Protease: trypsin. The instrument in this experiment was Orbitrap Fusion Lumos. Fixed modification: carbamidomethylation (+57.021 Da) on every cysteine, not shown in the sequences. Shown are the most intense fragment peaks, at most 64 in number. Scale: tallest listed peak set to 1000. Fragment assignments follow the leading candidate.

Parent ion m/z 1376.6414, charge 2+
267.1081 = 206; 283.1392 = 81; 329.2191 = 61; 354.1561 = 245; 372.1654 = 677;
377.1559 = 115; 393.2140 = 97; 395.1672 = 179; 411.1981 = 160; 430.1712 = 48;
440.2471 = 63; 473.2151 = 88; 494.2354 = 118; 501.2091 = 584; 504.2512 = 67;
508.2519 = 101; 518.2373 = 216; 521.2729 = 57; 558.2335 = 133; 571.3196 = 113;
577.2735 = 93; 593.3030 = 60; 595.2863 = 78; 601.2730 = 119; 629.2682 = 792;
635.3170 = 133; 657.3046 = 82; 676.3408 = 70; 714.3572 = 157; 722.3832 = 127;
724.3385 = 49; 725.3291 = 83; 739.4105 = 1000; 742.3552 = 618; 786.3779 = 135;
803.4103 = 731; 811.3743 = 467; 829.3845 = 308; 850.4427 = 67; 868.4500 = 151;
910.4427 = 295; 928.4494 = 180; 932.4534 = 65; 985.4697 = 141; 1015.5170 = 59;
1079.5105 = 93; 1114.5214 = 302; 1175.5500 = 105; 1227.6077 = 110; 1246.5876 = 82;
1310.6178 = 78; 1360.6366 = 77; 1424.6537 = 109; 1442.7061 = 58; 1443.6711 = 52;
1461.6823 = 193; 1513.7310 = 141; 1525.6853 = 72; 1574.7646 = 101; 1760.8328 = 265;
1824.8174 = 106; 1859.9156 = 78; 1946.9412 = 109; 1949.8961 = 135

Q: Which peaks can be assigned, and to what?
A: 393.2140 is y3, 521.2729 is y4, 635.3170 is y5, 803.4103 is y7, 932.4534 is y8, 1079.5105 is y9, 1424.6537 is y12, 1525.6853 is y13, 1824.8174 is y16, 372.1654 is b3, 501.2091 is b4, 629.2682 is b5, 742.3552 is b6, 829.3845 is b7, 928.4494 is b8, 985.4697 is b9, 1114.5214 is b10, 1227.6077 is b11, 1442.7061 is b13, 1513.7310 is b14, 1949.8961 is b17, 329.2191 is y3-CH4SO, 504.2512 is y4-NH3, 571.3196 is y5-CH4SO, 739.4105 is y7-CH4SO, 786.3779 is y7-NH3, 868.4500 is y8-CH4SO, 1015.5170 is y9-CH4SO, 1175.5500 is y10-CH4SO, 1246.5876 is y11-CH4SO, 1360.6366 is y12-CH4SO, 1461.6823 is y13-CH4SO, 1574.7646 is y14-CH4SO, 1760.8328 is y16-CH4SO, 1946.9412 is y18-CH4SO, 354.1561 is b3-H2O, 724.3385 is b6-H2O, 725.3291 is b6-NH3, 811.3743 is b7-H2O, 910.4427 is b8-H2O, 1310.6178 is b12-H2O, 473.2151 is a4, 601.2730 is a5, 714.3572 is a6, 267.1081 is HE internal, 283.1392 is PAN internal, 377.1559 is HEQ-H2O internal, 395.1672 is HEQ internal, 411.1981 is PANQ internal, 430.1712 is YHE internal, 508.2519 is HEQL internal, 558.2335 is YHEQ internal, 657.3046 is PANQM(ox)V internal

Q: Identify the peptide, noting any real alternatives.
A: AYHEQLSVGEITNACFEPANQM(ox)VK
Confidence in the match: confident, 99%
Runners-up: none

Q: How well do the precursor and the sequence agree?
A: Calculated m/z 1376.6389 implies an error of +1.8 ppm.